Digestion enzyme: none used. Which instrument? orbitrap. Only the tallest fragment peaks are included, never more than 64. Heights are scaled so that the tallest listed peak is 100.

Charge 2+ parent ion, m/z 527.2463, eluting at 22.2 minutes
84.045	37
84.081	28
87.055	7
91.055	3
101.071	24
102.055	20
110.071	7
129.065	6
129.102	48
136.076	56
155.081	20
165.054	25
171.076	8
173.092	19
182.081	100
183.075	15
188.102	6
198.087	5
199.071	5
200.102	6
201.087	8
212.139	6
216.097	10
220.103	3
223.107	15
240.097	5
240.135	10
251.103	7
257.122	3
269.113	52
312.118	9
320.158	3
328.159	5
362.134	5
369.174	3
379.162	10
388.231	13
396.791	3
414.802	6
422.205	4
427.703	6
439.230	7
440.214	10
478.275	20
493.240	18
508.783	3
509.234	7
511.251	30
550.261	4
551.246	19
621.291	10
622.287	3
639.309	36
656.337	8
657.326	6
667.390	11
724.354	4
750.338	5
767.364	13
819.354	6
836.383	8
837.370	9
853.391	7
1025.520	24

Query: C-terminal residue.
Tyrosine (Y).

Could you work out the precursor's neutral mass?
The m/z less the proton mass (1.00728), all multiplied by 2, is 1052.478 Da.

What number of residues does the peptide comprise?
Peptide length = 9 residues.

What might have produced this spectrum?
1. EAEKAQQSY, 0.99

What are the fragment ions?
immonium E-H2O: 84.045
immonium K-NH3: 84.081
immonium Q: 101.071
a1: 102.055
immonium Y: 136.076
a2: 173.092
y1: 182.081
b2-H2O: 183.075
internal QS-CO: 188.102
internal QS-H2O: 198.087
internal AQ: 200.102
b2: 201.087
internal QS: 216.097
y2-H2O: 251.103
internal QQ: 257.122
y2: 269.113
b3-H2O: 312.118
b6-H2O++: 320.158
internal AQQ: 328.159
y3-H2O: 379.162
b8-H2O++: 427.703
b4-H2O: 440.214
b5-H2O: 511.251
b6-H2O: 639.309
b6: 657.326
y6: 724.354
b7-H2O: 767.364
y7-NH3: 836.383
y7: 853.391

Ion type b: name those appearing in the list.
b2 and b6.

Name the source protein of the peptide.
Formin-binding protein 1-like (FNBP1L, Q5T0N5), residues 146 to 154.

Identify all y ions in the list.
y1, y2, y6 and y7.

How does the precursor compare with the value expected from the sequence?
Theory gives m/z 527.2460; the error is then +0.6 ppm.